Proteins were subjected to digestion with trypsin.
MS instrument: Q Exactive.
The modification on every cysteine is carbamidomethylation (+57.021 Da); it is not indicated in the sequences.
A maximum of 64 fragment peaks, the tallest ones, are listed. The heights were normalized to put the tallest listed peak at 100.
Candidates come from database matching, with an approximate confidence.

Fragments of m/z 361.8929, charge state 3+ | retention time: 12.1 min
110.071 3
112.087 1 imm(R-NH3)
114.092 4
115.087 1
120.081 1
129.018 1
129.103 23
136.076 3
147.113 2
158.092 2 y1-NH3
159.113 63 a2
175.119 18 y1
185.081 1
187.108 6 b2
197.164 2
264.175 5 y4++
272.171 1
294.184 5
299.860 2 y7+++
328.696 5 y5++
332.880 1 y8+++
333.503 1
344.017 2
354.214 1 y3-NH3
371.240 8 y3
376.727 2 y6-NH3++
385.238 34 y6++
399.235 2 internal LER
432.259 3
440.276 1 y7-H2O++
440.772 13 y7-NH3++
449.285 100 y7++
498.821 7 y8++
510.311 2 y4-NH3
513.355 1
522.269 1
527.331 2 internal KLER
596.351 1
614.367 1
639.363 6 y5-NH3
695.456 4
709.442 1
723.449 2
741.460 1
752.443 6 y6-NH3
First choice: SVKLERPVR
Confidence: confident
Modifications: none
Theoretical neutral mass: 1082.6560 Da
Matched intensity: 81%
Measured neutral mass: 1082.657 Da
Stretches of unproven order: P7-V8